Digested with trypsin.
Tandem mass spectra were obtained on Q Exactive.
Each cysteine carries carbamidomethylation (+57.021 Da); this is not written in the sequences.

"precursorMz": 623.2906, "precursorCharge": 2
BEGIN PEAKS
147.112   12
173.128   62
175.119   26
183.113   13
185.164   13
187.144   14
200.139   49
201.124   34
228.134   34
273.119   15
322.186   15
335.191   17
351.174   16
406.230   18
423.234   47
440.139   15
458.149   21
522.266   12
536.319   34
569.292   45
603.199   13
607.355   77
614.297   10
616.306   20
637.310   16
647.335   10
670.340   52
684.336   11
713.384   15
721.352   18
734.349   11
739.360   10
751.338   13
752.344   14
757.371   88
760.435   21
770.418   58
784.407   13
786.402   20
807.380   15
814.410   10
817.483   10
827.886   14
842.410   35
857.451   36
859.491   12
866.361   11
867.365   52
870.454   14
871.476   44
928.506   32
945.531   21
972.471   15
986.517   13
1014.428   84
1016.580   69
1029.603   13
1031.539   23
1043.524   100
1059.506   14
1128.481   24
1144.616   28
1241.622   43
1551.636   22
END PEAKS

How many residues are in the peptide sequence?
A total of 11 residues.

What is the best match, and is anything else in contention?
EGSDSYAITFR
How sure: confident, 99%

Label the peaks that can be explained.
mz,ion
607.355,y5
770.418,y6
423.234,y3
857.451,y7
536.319,y4
175.119,y1
458.149,b5-H2O
972.471,y8
322.186,y2
1059.506,y9

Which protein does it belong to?
1-phosphatidylinositol 4,5-bisphosphate phosphodiesterase gamma-2 (PLCG2, P16885), residues 675 to 685.